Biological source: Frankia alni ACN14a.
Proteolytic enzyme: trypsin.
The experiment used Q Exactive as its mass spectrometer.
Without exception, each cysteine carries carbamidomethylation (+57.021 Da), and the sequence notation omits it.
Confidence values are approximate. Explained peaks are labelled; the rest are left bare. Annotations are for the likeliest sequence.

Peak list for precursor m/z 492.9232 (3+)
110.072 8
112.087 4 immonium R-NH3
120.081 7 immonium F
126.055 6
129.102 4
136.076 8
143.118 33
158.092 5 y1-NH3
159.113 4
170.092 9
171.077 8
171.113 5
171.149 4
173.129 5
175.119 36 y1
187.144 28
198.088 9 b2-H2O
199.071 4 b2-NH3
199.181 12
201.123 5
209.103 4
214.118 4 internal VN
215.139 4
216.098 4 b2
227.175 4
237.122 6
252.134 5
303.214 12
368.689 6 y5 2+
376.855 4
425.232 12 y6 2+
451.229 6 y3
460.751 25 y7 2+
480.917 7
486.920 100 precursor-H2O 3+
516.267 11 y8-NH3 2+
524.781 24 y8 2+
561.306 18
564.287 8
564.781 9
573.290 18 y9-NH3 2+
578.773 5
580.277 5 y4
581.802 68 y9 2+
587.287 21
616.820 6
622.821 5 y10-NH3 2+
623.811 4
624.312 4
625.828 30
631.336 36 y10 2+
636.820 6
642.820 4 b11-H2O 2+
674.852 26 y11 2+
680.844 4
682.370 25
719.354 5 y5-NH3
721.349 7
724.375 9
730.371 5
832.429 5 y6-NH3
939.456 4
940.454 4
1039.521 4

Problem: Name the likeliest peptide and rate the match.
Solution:
- QSVNQALREFER [near certain, 99%]

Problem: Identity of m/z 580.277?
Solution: Peak m/z 580.277 -> y4: the last 4 residues (EFER), charge 1+.

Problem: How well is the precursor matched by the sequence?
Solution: The calculated m/z equals 492.9233; accordingly, the error equals -0.2 ppm.

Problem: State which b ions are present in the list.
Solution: b2.